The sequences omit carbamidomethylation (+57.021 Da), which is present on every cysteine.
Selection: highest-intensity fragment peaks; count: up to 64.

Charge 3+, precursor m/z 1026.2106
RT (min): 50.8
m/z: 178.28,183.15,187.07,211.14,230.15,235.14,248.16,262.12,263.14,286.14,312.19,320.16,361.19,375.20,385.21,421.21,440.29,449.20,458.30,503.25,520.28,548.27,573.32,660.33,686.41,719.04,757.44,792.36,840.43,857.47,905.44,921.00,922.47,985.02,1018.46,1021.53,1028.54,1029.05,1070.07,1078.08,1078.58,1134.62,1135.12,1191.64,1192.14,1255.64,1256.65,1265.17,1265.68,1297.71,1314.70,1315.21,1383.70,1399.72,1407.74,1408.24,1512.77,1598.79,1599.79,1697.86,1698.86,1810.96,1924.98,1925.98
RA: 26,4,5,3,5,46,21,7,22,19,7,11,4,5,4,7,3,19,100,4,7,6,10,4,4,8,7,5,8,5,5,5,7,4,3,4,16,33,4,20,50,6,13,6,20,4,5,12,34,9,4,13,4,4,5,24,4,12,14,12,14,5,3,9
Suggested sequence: YVGEVFNIVSQQSTARPGCIIALDPITK
Confidence in the match: 99%
Modifications: only the fixed ones
Chemical formula: C137H222N36O42S
Mass error: +1.2 ppm
Bond coverage: 16 of 27
Source protein: DmX-like protein 1 (DMXL1, Q9Y485)
Observed mass: 3075.610 Da
Order taken from the database: Y1-V2, Q12-R16, P17-I21, P25-I26, T27-K28
Peak identities:
m/z 183.15: internal-PI-CO
m/z 187.07: internal-GE
m/z 211.14: internal-PI
m/z 230.15: y2-H2O
m/z 235.14: a2
m/z 248.16: y2
m/z 262.12: internal-FN
m/z 263.14: b2
m/z 286.14: internal-VGE
m/z 312.19: internal-PIT
m/z 320.16: b3
m/z 361.19: internal-VFN
m/z 375.20: internal-FNI
m/z 385.21: internal-VGEV
m/z 421.21: a4
m/z 440.29: y4-H2O
m/z 449.20: b4
m/z 458.30: y4
m/z 520.28: a5
m/z 548.27: b5
m/z 573.32: y5
m/z 686.41: y6
m/z 757.44: y7
m/z 792.36: b7-NH3
m/z 905.44: b8-NH3
m/z 921.00: y17^2
m/z 922.47: b8
m/z 985.02: y18^2
m/z 1021.53: b9
m/z 1028.54: y19^2
m/z 1029.05: y19^2 iso1
m/z 1078.08: y20^2
m/z 1078.58: y20^2 iso1
m/z 1134.62: y21^2
m/z 1135.12: y21^2 iso1
m/z 1191.64: y22^2
m/z 1256.65: y23-NH3^2
m/z 1265.17: y23^2
m/z 1265.68: y23^2 iso1
m/z 1297.71: y12
m/z 1314.70: y24^2
m/z 1407.74: y26^2

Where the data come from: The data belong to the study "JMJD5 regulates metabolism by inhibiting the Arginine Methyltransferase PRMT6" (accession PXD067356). Species in the dataset: Homo sapiens and Mus musculus. Sample conditions: genotype: JMJD5 wild type. Digestion of the proteins employed trypsin. Instrument and fragmentation method: Orbitrap Fusion Lumos, HCD.